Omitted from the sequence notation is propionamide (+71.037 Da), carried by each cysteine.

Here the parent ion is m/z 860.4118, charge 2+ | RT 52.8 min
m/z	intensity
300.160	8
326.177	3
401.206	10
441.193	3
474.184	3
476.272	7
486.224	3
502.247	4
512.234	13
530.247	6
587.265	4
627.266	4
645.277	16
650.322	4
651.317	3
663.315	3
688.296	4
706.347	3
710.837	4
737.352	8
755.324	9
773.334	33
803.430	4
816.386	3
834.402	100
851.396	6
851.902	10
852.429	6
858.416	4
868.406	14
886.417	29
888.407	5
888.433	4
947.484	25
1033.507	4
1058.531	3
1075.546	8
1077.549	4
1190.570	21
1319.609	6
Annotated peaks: 476.272 y4, 650.322 y5 +C, 737.352 y6 +S, 834.402 y7 +P, 947.484 y8 +L, 1075.546 y9 +Q, 1190.570 y10 +D, 1319.609 y11 +E, 710.837 y12++ +T, 300.160 b3 +ADL, 401.206 b4 +T, 530.247 b5 +E, 645.277 b6 +D, 773.334 b7 +Q, 886.417 b8 +L, 816.386 y7-H2O, 1058.531 y9-NH3, 651.317 y11-H2O++, 512.234 b5-H2O, 627.266 b6-H2O, 755.324 b7-H2O, 868.406 b8-H2O, 858.416 a8, 851.396 precursor-H2O++, 851.902 precursor-NH3++, 474.184 internal TEDQ, 486.224 internal EDQL, 688.296 internal PSCESL
Candidates: {"ADLTEDQLPSCESLK": 0.99}
Modifications: only the fixed ones
Observed mass: 1718.809 Da
Order taken from the database: A1-L3, E12-K15

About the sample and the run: The sample was obtained from Homo sapiens. Cortex homogenised, sarkosyl-insoluble fraction isolated by ultracentrifugation, FASP trypsin digestion with acrylamide alkylation, C18 desalting; nanoElute C18 90 min gradient on timsTOF Pro in DDA-PASEF mode. Sample details: material: cerebral cortex; clinical group: chronic traumatic encephalopathy; extract: sarkosyl-insoluble fraction. Proteolysis: trypsin. The data come from timsTOF Pro.